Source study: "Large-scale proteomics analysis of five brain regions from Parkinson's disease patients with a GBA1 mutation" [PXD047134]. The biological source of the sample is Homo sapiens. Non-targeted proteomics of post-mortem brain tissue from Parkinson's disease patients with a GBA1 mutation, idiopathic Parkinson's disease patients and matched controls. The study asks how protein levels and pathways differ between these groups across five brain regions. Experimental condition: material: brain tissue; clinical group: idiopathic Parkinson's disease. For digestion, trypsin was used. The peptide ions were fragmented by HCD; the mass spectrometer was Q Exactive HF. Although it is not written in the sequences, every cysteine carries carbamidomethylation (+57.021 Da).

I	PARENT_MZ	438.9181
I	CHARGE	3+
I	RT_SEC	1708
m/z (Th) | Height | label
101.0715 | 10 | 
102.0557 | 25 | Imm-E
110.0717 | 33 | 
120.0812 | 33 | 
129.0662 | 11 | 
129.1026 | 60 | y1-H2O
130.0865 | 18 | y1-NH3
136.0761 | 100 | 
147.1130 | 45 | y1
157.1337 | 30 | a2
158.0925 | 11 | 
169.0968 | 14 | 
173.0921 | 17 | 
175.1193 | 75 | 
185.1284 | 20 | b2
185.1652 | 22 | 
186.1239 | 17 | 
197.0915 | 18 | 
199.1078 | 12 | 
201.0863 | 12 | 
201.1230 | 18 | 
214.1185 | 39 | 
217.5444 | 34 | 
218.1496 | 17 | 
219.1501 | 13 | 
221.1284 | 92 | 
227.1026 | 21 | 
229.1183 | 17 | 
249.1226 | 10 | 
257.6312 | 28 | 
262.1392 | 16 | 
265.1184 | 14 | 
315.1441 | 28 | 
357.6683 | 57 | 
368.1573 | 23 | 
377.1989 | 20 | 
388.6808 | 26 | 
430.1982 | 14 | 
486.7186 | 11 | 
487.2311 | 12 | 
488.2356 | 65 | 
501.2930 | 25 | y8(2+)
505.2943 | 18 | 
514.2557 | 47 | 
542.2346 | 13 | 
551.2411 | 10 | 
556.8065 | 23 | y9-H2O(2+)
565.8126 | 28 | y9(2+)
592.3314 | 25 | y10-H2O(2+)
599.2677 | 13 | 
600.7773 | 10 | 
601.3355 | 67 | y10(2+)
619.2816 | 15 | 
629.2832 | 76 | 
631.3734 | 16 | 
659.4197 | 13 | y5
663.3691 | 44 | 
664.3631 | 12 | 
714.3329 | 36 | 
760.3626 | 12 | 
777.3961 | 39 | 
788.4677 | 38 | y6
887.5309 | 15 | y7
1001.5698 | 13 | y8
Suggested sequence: IAENVEEVKRK
P(correct): 99%
Next best: nothing close
Formula: C56H99N17O19
Theoretical neutral mass: 1313.7303 Da
Share of listed intensity explained: 25%
Species: Homo sapiens
Order taken from the database: E7-R10